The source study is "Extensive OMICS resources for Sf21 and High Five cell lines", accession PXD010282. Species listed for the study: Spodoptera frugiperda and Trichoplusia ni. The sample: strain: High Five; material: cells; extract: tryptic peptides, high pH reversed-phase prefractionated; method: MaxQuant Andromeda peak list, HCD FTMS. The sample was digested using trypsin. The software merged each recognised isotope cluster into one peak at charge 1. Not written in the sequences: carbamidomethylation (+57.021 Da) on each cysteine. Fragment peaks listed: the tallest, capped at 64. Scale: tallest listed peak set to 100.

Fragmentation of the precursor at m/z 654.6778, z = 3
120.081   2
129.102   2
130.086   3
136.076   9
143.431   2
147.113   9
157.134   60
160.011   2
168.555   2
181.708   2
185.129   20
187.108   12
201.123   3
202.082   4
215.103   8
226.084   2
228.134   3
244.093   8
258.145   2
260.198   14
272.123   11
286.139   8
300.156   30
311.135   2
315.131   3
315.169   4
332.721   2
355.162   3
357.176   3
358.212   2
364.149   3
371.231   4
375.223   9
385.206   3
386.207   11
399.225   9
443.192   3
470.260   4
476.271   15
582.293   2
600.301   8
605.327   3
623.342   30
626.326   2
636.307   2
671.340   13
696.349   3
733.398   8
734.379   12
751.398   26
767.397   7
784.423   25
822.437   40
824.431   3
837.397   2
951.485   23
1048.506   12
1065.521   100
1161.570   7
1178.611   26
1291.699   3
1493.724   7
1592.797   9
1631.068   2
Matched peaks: 147.11 is y1, 260.20 is y2, 375.22 is y3, 476.27 is y4, 623.34 is y5, 751.40 is y6, 822.44 is y7, 951.49 is y8, 1065.52 is y9, 1178.61 is y10, 1291.70 is y11, 185.13 is b2, 300.16 is b3, 399.23 is b4, 470.26 is b5, 671.34 is b7, 784.42 is b8, 129.10 is y1-H2O, 130.09 is y1-NH3, 605.33 is y5-H2O, 733.40 is y6-H2O, 734.38 is y6-NH3, 1048.51 is y9-NH3, 1161.57 is y10-NH3, 767.40 is b8-NH3, 157.13 is a2, 371.23 is a4, 187.11 is internal DV-CO, 202.08 is internal SN, 215.10 is internal DV, 226.08 is internal NE-H2O, 228.13 is internal NL, 244.09 is internal NE, 258.15 is internal VAS, 286.14 is internal DVA, 315.13 is internal NEA, 315.17 is internal SNL, 357.18 is internal LNE, 364.15 is internal FTD, 386.21 is internal ASNL, 443.19 is internal NEAQ, 120.08 is imm F
Possible peptides:
- AIDVASNLLNEAQFTDLK (prob. 0.99)
PTMs: none
Elemental formula: C86H140N22O30
Precursor mass error: +0.5 ppm
Intensity explained: 87%
Bond coverage: 15 of 17
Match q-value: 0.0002
Protein: Proteasome activator complex subunit 4B-like (LOC113498779, A0A7E5W289)
Position in protein: 1145-1162
Taxon: Trichoplusia ni
Stretches of unproven order: A1-I2, S6-N7